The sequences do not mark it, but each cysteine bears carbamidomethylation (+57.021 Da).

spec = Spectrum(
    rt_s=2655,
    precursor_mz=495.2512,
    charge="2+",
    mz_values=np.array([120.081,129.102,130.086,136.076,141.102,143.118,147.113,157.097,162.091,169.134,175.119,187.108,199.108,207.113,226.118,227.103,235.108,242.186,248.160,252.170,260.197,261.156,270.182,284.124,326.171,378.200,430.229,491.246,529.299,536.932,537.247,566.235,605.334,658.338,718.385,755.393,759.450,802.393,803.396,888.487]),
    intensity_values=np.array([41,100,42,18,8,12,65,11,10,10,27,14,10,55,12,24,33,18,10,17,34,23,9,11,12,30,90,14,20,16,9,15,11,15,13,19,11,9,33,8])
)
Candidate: FSPEVPGQ[+0.9840]K
Confidence: 99%
Modifications: deamidation on Q8
Chemical formula: C45H68N10O15
Precursor error: +1.3 ppm
Matched intensity: 60%
Cleavages seen: 5 of 8
Source protein: Microtubule-associated protein 1B (MAP1B, P46821)
Organism: Homo sapiens
Observed mass: 988.488 Da
Labelled peaks: F immonium = 120.081; y1-H2O = 129.102; y1-NH3 = 130.086; y1 = 147.113; internal PE-CO = 199.108; a2 = 207.113; internal PE = 227.103; b2 = 235.108; internal PGQ[+0.9840] = 284.124; internal PEV = 326.171; y7 2+ = 378.200; y4 = 430.229; y5 = 529.299; y6 = 658.338; y7 = 755.393

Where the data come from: The biological source of the sample is Homo sapiens. Recorded for this sample: clinical group: histologically normal; time: fetal; material: brain; extract: basic reversed-phase peptide fractionation; method: basic reversed-phase fractionation, LTQ Orbitrap Elite; fraction: 23. Cleavage enzyme: trypsin. The fragmentation method was HCD.